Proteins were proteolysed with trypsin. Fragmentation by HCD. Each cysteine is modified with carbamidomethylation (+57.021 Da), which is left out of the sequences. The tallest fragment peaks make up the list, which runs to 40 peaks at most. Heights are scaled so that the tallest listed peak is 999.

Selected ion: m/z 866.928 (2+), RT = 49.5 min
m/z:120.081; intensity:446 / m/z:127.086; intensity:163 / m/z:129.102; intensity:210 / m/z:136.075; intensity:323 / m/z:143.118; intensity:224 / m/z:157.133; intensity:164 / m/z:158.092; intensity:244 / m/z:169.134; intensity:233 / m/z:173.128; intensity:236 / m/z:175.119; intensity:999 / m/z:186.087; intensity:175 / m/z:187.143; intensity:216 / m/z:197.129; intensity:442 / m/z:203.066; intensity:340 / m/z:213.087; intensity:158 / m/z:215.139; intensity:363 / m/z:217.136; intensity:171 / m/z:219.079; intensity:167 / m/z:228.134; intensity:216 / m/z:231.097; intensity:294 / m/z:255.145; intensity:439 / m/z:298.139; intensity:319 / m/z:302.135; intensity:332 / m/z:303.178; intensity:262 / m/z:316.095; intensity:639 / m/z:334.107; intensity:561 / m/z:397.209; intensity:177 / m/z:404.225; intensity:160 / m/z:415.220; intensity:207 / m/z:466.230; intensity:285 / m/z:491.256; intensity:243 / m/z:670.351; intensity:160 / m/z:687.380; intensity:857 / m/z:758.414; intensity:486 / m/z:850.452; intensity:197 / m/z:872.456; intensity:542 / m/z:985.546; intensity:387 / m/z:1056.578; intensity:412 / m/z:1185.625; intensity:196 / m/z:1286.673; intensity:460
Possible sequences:
  DSMITEALNAPVSTQR 99%
Modifications: none | Elemental formula: C71H121N21O27S | Cleavages seen: 13 of 15 | Neutral mass: 1731.841 Da
Peak labels:
m/z 175.119: y1
m/z 303.178: y2
m/z 404.225: y3
m/z 491.256: y4
m/z 687.380: y6
m/z 758.414: y7
m/z 872.456: y8
m/z 985.546: y9
m/z 1056.578: y10
m/z 1185.625: y11
m/z 1286.673: y12
m/z 203.066: b2
m/z 334.107: b3
m/z 158.092: y1-NH3
m/z 670.351: y6-NH3
m/z 316.095: b3-H2O
m/z 169.134: internal-PV-CO
m/z 186.087: internal-NA
m/z 187.143: internal-IT-CO
m/z 197.129: internal-PV
m/z 213.087: internal-TE-H2O
m/z 215.139: internal-IT
m/z 219.079: internal-SM
m/z 228.134: internal-LN
m/z 231.097: internal-TE
m/z 302.135: internal-TEA
m/z 415.220: internal-ITEA